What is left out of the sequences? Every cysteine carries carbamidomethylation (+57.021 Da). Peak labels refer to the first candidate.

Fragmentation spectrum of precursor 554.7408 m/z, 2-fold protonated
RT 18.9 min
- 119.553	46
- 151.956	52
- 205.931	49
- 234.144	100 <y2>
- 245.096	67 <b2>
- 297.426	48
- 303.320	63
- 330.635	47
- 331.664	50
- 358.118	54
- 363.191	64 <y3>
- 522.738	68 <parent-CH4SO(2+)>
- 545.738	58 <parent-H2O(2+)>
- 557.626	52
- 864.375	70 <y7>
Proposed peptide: M(ox)PSYNHESK 90%
Molecular formula: C46H69N13O17S | Bonds covered: 3 of 8 | Precursor neutral mass: 1107.467 Da

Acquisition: Protein cleavage by trypsin. Fragmentation type: HCD.